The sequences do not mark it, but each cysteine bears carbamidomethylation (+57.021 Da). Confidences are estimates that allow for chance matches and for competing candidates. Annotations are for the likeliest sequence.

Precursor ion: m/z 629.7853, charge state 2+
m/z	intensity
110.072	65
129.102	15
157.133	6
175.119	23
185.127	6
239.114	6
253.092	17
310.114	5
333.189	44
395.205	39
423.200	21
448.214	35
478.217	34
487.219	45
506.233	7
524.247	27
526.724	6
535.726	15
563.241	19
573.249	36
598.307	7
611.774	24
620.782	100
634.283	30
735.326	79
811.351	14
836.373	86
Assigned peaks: imm H (110.072), y1 (175.119), HT internal (239.114), DH internal (253.092), GDH internal (310.114), y3 (333.189), a4 (395.205), b4 (423.200), y4 (448.214), y9-H2O++ (478.217), y9++ (487.219), b5-H2O (506.233), b5 (524.247), y10-H2O++ (535.726), y5 (563.241), y11++ (573.249), p-H2O++ (620.782), y6 (634.283), y7 (735.326), b8 (811.351), y8 (836.373)
Ranking:
1. LGDHTTADDASR [0.99]
PTMs: none | Formula: C49H79N17O22 | Error: -2.0 ppm | Matched intensity: 92% | Cleavages seen: 9 of 11 | Neutral mass: 1257.556 Da | Order taken from the database: G2-D3, A10-S11

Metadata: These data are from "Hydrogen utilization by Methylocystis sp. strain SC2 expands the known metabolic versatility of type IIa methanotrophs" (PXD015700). The sample originates from Methylocystis hydrogenophila. Cell pellets lysed by sonication in 2% sodium deoxycholate with TCEP at 95 °C, alkylated with iodoacetamide, digested with LysC and trypsin, SDC removed with TFA, C18 desalted; label-free LC-MS/MS on Q Exactive. Sample details: strain: SC2; material: cells. Digestion of the proteins employed trypsin. What were the spectra measured on? Q Exactive.